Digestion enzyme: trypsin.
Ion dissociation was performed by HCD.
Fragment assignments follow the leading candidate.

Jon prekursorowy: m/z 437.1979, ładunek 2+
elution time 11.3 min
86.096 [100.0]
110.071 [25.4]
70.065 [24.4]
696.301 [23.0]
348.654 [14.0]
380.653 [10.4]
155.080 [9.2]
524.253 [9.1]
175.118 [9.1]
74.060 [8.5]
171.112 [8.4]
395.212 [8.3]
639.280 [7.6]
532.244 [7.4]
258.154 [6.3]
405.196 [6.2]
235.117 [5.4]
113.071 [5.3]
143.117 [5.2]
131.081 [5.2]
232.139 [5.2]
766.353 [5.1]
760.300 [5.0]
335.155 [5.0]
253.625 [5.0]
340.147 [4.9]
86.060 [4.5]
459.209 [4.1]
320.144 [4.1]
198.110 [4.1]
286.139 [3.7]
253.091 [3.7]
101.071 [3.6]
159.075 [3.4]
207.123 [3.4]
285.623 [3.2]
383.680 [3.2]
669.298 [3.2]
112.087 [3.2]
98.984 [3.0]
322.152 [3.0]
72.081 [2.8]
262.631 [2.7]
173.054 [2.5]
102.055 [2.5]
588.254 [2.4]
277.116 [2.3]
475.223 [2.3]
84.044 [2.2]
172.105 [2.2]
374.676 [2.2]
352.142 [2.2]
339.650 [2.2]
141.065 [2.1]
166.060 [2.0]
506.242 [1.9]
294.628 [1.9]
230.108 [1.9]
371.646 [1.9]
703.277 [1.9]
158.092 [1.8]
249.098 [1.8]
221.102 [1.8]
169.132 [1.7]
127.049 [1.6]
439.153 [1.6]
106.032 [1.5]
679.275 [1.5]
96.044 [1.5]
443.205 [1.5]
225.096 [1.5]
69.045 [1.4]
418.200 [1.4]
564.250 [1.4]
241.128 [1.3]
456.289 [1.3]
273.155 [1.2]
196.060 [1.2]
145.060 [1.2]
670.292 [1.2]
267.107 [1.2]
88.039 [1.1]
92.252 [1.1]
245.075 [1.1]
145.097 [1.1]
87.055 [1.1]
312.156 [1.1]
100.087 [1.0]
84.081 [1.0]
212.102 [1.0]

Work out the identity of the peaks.
175.118 is y1, 322.152 is y2, 459.209 is y3, 588.254 is y4, 294.628 is y4++, 703.277 is y5, 352.142 is y5++, 760.300 is y6, 380.653 is y6++, 171.112 is b2, 286.139 is b3, 158.092 is y1-NH3, 258.154 is y2-CH4SO, 395.212 is y3-CH4SO, 524.253 is y4-CH4SO, 262.631 is y4-CH4SO++, 285.623 is y4-H2O++, 639.280 is y5-CH4SO, 320.144 is y5-CH4SO++, 696.301 is y6-CH4SO, 348.654 is y6-CH4SO++, 371.646 is y6-H2O++, 143.117 is a2, 405.196 is precursor-CH4SO++, 145.060 is internal GD-CO, 173.054 is internal GD, 245.075 is internal DE, 249.098 is internal EH-H2O, 267.107 is internal EH, 439.153 is internal GDEH, 84.044 is Imm-E-H2O, 86.096 is Imm-L/I, 88.039 is Imm-D, 102.055 is Imm-E, 110.071 is Imm-H, 112.087 is Imm-R-NH3

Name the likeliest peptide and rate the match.
  LGDEHM[Oxidation]R (confident, 99%)

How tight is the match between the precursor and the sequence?
By calculation the m/z is 437.1978, which means an error of +0.2 ppm.

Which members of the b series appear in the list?
b2 and b3.